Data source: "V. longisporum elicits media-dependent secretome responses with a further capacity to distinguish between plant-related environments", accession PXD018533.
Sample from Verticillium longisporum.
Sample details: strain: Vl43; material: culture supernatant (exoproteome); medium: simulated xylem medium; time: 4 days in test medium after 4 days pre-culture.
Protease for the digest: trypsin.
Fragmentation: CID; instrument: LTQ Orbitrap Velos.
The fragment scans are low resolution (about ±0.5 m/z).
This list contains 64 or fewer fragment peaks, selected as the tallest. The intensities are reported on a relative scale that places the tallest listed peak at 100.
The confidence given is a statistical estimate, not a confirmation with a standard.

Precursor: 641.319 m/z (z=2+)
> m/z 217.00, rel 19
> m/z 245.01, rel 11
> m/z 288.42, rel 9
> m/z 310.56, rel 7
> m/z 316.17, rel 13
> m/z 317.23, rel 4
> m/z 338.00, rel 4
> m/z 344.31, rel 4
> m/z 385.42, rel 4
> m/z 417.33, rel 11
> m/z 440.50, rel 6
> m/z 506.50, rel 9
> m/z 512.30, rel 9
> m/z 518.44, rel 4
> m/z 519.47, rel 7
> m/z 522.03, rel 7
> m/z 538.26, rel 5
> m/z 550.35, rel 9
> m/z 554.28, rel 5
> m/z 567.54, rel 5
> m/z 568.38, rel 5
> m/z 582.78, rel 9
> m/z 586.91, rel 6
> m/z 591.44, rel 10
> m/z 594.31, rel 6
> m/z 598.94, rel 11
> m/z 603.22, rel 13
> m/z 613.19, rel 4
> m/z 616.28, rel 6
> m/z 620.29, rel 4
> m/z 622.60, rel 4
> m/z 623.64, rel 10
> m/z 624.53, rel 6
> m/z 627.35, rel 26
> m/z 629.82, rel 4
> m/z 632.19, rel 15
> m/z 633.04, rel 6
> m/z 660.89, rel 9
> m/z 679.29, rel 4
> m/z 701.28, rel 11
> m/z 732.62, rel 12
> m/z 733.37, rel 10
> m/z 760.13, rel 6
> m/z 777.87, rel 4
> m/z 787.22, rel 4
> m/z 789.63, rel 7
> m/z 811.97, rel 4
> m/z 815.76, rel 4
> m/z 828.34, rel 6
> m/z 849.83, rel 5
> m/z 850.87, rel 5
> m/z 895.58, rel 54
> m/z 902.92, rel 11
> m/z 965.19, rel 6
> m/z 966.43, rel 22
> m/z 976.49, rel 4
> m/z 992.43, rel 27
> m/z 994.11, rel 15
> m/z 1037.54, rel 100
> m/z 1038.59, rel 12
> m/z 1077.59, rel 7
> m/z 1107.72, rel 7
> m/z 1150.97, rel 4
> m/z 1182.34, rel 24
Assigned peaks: 217.00 is a2 | 245.01 is b2 | 288.42 is y2 or a3 | 316.17 is b3 | 417.33 is y3 | 519.47 is y8++ | 550.35 is b5 | 603.22 is y4 | 632.19 is parent-H2O++ | 679.29 is b6 | 732.62 is y5 | 895.58 is y6 | 966.43 is y7 | 976.49 is b8-H2O | 1037.54 is y8 | 1038.59 is y8 M+1 | 1107.72 is b9
Putative peptide: MLAAYEWELR (confident)
Mods: none | Chemical formula: C59H88N14O16S | Calculated monoisotopic mass: 1280.6223 Da | Share of listed intensity explained: 47% | Backbone bonds with an ion: 7 of 9 | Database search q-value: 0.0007 | Order not fixed by the main ion series: M1-L2, E8-L9